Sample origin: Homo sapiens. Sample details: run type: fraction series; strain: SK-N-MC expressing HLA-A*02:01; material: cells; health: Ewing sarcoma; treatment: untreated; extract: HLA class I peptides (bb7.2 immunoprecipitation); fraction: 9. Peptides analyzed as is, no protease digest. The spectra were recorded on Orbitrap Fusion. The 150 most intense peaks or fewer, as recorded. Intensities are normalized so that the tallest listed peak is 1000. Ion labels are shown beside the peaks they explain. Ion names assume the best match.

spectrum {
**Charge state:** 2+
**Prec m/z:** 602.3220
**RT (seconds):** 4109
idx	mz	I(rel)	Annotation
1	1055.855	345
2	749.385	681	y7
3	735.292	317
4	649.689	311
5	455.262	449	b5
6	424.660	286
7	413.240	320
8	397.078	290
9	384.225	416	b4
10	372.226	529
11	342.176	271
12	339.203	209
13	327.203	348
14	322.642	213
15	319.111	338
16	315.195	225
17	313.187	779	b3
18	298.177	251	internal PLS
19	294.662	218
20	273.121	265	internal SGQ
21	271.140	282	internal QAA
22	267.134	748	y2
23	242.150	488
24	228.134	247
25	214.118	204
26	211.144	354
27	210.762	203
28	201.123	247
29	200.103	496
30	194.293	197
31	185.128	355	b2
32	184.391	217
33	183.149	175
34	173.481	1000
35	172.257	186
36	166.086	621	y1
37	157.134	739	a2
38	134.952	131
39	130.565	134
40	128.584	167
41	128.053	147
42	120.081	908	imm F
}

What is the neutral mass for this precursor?
Neutral mass = 2 × (m/z − 1.00728) = 1202.629 Da.

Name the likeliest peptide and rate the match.
ALQAAPLSGQTF (99%)

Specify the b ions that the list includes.
b2, b3, b4 and b5.